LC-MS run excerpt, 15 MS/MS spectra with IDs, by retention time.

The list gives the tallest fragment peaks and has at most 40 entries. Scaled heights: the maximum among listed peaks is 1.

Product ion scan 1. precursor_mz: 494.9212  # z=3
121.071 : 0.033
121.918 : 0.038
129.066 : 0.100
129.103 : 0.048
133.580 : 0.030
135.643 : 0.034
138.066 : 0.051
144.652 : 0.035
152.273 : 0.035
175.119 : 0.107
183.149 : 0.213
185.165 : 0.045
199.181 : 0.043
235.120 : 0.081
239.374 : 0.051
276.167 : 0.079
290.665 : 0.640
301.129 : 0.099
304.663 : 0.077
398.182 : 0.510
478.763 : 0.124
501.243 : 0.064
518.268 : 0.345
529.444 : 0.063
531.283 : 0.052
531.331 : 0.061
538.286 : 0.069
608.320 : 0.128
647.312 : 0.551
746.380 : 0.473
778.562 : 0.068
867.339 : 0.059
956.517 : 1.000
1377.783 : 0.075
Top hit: GAPYHPLVENQTR at M+1 (0.99)
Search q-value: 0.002
Measured neutral mass: 1481.742 Da (M+1 peak)
Fragment matches: 175.119 y1, 276.167 y2, 518.268 y4, 647.312 y5, 746.380 y6, 956.517 y8, 478.763 y8^2, 129.066 b2, 501.243 y4-NH3, 538.286 y9-H2O^2, 235.120 int. HP, 301.129 int. YH, 398.182 int. PYH, 608.320 int. PYHPL

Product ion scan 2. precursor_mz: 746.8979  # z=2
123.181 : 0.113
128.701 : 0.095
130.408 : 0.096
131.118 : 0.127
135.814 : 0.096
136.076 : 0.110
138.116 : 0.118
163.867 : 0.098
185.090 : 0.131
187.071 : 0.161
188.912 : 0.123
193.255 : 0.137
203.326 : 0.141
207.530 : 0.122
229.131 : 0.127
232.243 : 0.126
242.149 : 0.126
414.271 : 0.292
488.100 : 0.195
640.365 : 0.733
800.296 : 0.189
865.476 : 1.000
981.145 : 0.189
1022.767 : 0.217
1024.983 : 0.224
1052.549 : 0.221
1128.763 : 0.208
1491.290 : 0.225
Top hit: LQQAGEPQPEPVAK at M+1 (0.85)
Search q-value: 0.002
Measured neutral mass: 1491.781 Da (M+1 peak)
Fragment matches: 414.271 y4, 640.365 y6, 865.476 y8, 242.149 b2

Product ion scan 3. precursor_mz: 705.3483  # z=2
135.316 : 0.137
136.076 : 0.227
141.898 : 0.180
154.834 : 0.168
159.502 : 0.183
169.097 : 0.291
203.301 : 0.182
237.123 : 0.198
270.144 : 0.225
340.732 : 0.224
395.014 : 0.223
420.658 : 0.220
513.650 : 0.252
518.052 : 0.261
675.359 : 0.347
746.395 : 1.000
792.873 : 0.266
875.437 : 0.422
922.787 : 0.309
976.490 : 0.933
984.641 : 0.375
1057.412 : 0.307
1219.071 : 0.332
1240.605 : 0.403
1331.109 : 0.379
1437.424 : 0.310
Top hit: APTYTEAAGAAVMR at M+1 (0.90)
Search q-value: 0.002
Measured neutral mass: 1408.682 Da (M+1 peak)
Fragment matches: 675.359 y7, 746.395 y8, 875.437 y9, 976.490 y10, 1240.605 y12, 169.097 b2, 270.144 b3, 136.076 imm Y

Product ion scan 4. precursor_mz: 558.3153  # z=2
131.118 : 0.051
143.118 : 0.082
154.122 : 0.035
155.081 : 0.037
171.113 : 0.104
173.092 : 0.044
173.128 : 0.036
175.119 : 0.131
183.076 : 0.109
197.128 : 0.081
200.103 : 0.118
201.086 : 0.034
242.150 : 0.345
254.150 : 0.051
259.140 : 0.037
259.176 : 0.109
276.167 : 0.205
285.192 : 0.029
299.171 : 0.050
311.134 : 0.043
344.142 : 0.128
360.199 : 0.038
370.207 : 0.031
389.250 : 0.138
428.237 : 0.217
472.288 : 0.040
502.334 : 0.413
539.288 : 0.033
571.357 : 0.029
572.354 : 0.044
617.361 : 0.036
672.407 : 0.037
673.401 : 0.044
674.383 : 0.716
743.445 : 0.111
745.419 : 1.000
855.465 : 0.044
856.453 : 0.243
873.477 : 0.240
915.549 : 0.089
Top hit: AGLQAGDLITR at M+1 (0.99)
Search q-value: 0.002
Measured neutral mass: 1114.616 Da (M+1 peak)
Fragment matches: 175.119 y1, 276.167 y2, 389.250 y3, 502.334 y4, 617.361 y5, 674.383 y6, 745.419 y7, 873.477 y8, 242.150 b3, 370.207 b4, 259.140 y2-NH3, 855.465 y8-H2O, 856.453 y8-NH3, 428.237 y8-H2O^2, 143.118 int. GL-CO, 171.113 int. GL, 200.103 int. QA, 299.171 int. GLQ

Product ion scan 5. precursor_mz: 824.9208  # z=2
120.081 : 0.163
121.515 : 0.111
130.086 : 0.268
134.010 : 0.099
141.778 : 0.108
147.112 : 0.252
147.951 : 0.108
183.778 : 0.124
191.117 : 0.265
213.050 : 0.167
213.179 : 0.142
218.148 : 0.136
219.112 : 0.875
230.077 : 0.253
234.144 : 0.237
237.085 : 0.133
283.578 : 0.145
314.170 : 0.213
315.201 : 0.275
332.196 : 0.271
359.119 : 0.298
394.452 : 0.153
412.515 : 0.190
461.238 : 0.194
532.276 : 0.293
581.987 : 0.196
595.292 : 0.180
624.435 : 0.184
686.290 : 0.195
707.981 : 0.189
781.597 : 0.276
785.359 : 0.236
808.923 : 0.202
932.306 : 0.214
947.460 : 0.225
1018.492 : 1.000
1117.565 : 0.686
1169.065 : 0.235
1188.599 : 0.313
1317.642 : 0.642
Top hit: AFIEAVAQYHDAVSK (0.99)
Mass error: +0.8 ppm
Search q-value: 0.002
Measured neutral mass: 1647.827 Da
Fragment matches: 147.112 y1, 234.144 y2, 947.460 y8, 1018.492 y9, 1117.565 y10, 1188.599 y11, 1317.642 y12, 219.112 b2, 332.196 b3, 461.238 b4, 532.276 b5, 130.086 y1-NH3, 315.201 y3-H2O, 191.117 a2, 314.170 int. IEA, 120.081 imm F

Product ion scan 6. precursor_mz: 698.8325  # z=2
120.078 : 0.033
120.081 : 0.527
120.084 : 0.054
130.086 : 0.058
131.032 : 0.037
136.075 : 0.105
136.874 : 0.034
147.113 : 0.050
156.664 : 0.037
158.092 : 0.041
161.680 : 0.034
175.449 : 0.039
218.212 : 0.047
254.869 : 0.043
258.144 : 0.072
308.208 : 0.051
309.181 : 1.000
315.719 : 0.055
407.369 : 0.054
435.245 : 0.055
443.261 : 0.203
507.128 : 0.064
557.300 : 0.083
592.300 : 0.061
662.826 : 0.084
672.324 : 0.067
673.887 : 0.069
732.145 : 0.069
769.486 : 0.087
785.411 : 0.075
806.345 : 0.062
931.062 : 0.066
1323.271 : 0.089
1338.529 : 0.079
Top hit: QGYFDIDNPAQK at M+1 (0.90)
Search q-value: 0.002
Measured neutral mass: 1395.650 Da (M+1 peak)
Fragment matches: 147.113 y1, 443.261 y4, 557.300 y5, 672.324 y6, 785.411 y7, 130.086 y1-NH3, 258.144 y2-NH3, 158.092 a2, 120.081 imm F, 136.075 imm Y

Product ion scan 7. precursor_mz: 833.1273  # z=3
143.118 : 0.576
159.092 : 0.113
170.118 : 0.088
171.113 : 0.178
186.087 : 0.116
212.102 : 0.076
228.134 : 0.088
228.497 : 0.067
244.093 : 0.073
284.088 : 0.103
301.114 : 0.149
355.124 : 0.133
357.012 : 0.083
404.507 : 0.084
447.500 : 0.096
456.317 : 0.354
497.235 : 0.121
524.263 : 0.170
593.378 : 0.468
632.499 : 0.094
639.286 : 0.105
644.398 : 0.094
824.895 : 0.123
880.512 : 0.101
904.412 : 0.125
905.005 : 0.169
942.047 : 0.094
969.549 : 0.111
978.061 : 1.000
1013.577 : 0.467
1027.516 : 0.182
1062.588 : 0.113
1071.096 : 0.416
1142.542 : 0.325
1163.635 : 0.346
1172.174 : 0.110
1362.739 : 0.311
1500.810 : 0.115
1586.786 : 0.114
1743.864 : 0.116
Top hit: AVGQDAPVQRPTLEVNLDHPLVK at M+1 (0.90)
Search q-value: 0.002
Measured neutral mass: 2496.360 Da (M+1 peak)
Fragment matches: 456.317 y4, 593.378 y5, 1163.635 y10, 978.061 y17^2, 1013.577 y18^2, 1071.096 y19^2, 171.113 b2, 228.134 b3, 969.549 y17-NH3^2, 1062.588 y19-NH3^2, 143.118 a2, 186.087 int. GQ, 244.093 int. QD, 301.114 int. GQD

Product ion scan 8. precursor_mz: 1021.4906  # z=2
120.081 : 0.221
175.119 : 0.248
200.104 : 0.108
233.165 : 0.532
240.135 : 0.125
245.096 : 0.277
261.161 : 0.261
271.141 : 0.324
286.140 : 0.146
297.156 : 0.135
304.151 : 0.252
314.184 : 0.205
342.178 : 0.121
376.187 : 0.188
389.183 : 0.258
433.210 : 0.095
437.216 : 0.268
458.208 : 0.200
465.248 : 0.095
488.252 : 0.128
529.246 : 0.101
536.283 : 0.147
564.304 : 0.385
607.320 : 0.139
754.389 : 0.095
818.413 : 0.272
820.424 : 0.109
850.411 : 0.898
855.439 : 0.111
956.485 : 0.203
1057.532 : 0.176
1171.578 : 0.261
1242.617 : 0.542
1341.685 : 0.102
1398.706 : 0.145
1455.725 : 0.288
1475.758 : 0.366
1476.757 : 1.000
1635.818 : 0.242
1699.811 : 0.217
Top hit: AAAGAPM[Oxidation]GGVANTTTFAVFDR at M+1 (0.90)
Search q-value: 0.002
Measured neutral mass: 2040.967 Da (M+1 peak)
Fragment matches: 175.119 y1, 437.216 y3, 536.283 y4, 607.320 y5, 754.389 y6, 855.439 y7, 956.485 y8, 1057.532 y9, 1171.578 y10, 1242.617 y11, 1341.685 y12, 1398.706 y13, 1455.725 y14, 1699.811 y16, 850.411 y16^2, 271.141 b4, 342.178 b5, 1635.818 y16-CH4SO, 818.413 y16-CH4SO^2, 314.184 a5, 200.104 int. AAG, 245.096 int. PM[Oxidation], 286.140 int. TTT-H2O, 297.156 int. AGAP, 304.151 int. TTT, 433.210 int. AVFD, 458.208 int. PM[Oxidation]GGV, 465.248 int. FAVF, 529.246 int. PM[Oxidation]GGVA, 120.081 imm F

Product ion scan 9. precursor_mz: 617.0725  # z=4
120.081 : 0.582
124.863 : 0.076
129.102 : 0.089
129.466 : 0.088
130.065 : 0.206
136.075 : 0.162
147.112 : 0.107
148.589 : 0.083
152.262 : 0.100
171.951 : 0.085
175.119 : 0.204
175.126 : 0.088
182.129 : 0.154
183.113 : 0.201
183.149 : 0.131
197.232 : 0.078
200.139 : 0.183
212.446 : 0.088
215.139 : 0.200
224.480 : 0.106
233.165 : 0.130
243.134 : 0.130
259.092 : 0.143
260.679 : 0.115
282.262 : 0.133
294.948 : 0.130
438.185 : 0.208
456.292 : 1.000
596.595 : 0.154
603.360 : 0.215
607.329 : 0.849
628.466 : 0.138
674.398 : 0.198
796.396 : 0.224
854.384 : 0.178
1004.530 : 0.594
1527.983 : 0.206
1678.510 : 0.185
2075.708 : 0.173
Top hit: ELVTTLHAHMTLEDAQAFPIAR at M+1 (0.90)
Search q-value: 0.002
Measured neutral mass: 2464.261 Da (M+1 peak)
Fragment matches: 175.119 y1, 456.292 y4, 603.360 y5, 674.398 y6, 243.134 b2, 796.396 b14^2, 215.139 a2, 120.081 imm F

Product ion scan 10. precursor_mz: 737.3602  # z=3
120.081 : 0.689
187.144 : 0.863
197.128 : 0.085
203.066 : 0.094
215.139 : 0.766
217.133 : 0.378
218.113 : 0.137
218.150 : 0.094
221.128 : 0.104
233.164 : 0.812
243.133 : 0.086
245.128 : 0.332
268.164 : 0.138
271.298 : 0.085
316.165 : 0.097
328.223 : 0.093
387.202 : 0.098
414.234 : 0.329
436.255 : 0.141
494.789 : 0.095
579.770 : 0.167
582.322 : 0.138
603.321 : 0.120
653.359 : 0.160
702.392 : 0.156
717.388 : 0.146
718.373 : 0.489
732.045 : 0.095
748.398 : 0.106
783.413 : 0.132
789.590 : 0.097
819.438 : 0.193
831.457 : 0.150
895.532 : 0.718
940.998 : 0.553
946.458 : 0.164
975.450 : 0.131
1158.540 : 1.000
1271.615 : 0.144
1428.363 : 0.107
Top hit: IFSDEVTFLPDNDEGIRDK (0.90)
Mass error: +2.2 ppm
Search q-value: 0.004
Measured neutral mass: 2209.059 Da
Fragment matches: 717.388 y6, 946.458 y8, 1158.540 y10, 579.770 y10^2, 1271.615 y11, 975.450 y17^2, 233.164 a2, 120.081 imm F

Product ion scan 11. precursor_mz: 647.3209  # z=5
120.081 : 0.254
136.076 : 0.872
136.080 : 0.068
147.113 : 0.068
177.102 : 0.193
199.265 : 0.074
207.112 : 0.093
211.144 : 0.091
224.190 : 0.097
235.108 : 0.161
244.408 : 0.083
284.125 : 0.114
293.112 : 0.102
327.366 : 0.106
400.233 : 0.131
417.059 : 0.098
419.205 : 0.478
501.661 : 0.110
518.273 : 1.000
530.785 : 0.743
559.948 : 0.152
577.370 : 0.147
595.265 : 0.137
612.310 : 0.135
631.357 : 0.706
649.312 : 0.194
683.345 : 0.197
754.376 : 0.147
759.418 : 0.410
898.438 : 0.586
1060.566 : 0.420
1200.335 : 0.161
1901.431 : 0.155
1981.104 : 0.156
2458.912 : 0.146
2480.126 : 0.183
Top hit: RFDVLQNPADPGHFVLYEAYGSAADAAAHK at M+2 (0.90)
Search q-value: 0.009
Measured neutral mass: 3231.568 Da (M+2 peak)
Fragment matches: 147.113 y1, 612.310 y6, 683.345 y7, 898.438 y10, 419.205 b3, 518.273 b4, 631.357 b5, 759.418 b6, 207.112 int. AY-CO, 235.108 int. AY, 284.125 int. PAD, 293.112 int. YE, 120.081 imm F, 136.076 imm Y

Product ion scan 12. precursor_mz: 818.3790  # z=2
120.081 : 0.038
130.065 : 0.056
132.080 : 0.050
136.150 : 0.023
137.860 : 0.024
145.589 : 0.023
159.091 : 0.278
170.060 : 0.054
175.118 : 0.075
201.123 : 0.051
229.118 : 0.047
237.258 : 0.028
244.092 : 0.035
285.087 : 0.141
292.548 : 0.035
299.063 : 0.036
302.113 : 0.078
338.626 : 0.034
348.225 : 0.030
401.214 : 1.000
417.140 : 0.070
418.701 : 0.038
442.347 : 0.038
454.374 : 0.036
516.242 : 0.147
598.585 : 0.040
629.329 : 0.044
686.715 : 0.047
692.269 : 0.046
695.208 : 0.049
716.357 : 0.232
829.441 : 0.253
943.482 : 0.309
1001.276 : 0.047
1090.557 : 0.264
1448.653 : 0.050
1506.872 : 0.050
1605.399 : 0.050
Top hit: WDDQFNLSLDPER at M+1 (0.99)
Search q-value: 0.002
Measured neutral mass: 1634.743 Da (M+1 peak)
Fragment matches: 175.118 y1, 401.214 y3, 516.242 y4, 629.329 y5, 716.357 y6, 829.441 y7, 943.482 y8, 1090.557 y9, 1448.653 y12, 302.113 b2, 417.140 b3, 692.269 b5, 201.123 int. LS, 229.118 int. LD, 244.092 int. DQ, 120.081 imm F, 159.091 imm W

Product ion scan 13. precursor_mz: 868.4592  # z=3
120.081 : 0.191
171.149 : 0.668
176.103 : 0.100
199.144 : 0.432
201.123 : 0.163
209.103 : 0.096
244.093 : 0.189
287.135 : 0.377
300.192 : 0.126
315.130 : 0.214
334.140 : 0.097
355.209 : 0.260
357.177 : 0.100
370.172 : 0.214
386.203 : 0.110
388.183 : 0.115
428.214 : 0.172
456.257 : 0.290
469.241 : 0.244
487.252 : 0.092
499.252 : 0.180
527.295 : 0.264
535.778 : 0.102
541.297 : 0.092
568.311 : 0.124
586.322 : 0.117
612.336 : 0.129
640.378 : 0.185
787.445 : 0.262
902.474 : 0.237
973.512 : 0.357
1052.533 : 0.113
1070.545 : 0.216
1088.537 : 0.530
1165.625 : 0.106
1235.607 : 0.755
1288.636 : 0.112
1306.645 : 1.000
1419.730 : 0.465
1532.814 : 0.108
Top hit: VVTGQTVAAGDALIAFDADFLATHAK at M+1 (0.99)
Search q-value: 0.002
Measured neutral mass: 2602.356 Da (M+1 peak)
Fragment matches: 355.209 y3, 456.257 y4, 527.295 y5, 640.378 y6, 787.445 y7, 902.474 y8, 973.512 y9, 1088.537 y10, 1235.607 y11, 1306.645 y12, 1419.730 y13, 1532.814 y14, 199.144 b2, 300.192 b3, 586.322 b6, 1070.545 b12, 201.123 y2-NH3, 1288.636 y12-H2O, 568.311 b6-H2O, 1052.533 b12-H2O, 1165.625 b13-H2O, 171.149 a2, 209.103 int. HA, 244.093 int. AGD, 287.135 int. TGQ, 315.130 int. AAGD, 334.140 int. AFD, 357.177 int. GDAL, 386.203 int. VTGQ, 388.183 int. TGQT, 120.081 imm F

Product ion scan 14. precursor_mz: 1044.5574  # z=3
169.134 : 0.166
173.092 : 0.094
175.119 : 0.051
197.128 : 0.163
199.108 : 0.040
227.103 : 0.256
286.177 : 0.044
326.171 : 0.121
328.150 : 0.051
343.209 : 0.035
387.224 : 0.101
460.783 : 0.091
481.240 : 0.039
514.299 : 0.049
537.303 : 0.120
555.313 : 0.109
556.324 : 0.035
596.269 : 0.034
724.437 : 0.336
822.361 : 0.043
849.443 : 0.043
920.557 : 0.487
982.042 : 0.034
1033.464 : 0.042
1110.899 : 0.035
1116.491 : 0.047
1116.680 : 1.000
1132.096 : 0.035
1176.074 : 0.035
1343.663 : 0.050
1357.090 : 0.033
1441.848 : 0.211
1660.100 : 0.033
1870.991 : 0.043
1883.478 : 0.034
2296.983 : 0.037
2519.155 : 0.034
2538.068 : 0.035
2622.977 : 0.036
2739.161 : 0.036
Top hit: TALTPAPGGTPEGPGGPETPEVPVPVPLPIER at M+2 (0.90)
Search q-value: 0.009
Measured neutral mass: 3130.650 Da (M+2 peak)
Fragment matches: 175.119 y1, 514.299 y4, 724.437 y6, 920.557 y8, 460.783 y8^2, 1116.680 y10, 1441.848 y13, 1132.096 y22^2, 173.092 b2, 286.177 b3, 387.224 b4, 555.313 b6, 537.303 b6-H2O, 849.443 b10-H2O, 1343.663 b16-H2O, 169.134 int. VP-CO, 197.128 int. VP, 199.108 int. TP, 227.103 int. PE, 326.171 int. PEV, 328.150 int. TPE, 481.240 int. PAPGGT

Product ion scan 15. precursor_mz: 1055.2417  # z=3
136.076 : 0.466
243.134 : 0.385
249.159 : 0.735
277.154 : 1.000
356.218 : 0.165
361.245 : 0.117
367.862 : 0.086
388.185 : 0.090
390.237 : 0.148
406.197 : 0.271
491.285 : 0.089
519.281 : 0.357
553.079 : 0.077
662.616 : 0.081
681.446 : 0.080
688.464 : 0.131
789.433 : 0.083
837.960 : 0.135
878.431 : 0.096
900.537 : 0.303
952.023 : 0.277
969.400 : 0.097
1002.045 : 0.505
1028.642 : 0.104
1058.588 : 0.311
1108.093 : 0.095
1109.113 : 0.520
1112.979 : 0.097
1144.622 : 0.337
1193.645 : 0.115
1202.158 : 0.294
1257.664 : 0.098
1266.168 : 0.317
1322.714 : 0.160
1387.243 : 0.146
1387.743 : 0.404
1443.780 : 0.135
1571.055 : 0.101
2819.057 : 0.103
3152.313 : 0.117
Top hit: YLIELENATLTNIQGFQADKPDLTLTIK at M+1 (0.90)
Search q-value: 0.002
Measured neutral mass: 3162.703 Da (M+1 peak)
Fragment matches: 361.245 y3, 688.464 y6, 900.537 y8, 1028.642 y9, 837.960 y15^2, 1002.045 y18^2, 1058.588 y19^2, 1109.113 y20^2, 1144.622 y21^2, 1266.168 y23^2, 1322.714 y24^2, 1387.243 y25^2, 1443.780 y26^2, 277.154 b2, 390.237 b3, 519.281 b4, 1257.664 y23-NH3^2, 249.159 a2, 491.285 a4, 243.134 int. IE, 356.218 int. LIE, 136.076 imm Y, 1387.743 y25^2+i

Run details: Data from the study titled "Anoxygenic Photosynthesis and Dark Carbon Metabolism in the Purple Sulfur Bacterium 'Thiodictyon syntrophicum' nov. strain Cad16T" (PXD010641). Sample species: Candidatus Thiodictyon syntrophicum str. Cad16. Proteins were proteolysed with trypsin. Tandem mass spectra were obtained on Q Exactive by means of HCD fragmentation.